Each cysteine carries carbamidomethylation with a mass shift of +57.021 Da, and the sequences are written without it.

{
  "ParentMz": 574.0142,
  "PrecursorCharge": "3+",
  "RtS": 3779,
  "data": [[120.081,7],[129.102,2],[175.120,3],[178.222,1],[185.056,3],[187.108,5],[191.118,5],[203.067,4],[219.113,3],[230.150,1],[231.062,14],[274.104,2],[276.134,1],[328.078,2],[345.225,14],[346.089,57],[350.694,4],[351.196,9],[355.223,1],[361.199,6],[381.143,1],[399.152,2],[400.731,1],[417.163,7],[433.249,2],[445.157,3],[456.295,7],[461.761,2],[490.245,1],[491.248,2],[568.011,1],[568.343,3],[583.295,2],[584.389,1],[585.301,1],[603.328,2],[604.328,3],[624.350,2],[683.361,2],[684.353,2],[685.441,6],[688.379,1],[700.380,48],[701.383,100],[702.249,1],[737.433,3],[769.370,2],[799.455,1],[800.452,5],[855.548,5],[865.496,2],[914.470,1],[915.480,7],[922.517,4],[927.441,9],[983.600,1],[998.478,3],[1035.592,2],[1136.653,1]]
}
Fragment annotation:
ion	m/z
y1 +R	175.120
y4 +PAI	456.295
y5 +K	584.389
y6 +T	685.441
y8 +GI	855.548
y9 +Q	983.600
b5	624.350
b6 +I	737.433
b7 +Q	865.496
b7 2+	433.249
b8 +G	922.517
b8 2+	461.761
b9 +I	1035.592
b10 +T	1136.653
precursor-H2O 3+	568.011
precursor-NH3 3+	568.343
ID: [Delta:H(2)C(2)]-VLRDNIQGITKPAIR
Confidence in the match: long shot
Lower-ranked matches: nothing close
Precursor neutral mass: 1719.021 Da

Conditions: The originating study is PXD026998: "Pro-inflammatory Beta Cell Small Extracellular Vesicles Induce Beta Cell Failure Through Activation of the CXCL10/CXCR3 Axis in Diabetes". Organism: Mus musculus. Conditions of this sample: strain: MIN6; material: small extracellular vesicles from beta cells; treatment: pro-inflammatory cytokines. Enzymatic digestion was performed using trypsin. Fragmentation by HCD; spectra measured on Orbitrap Fusion Lumos.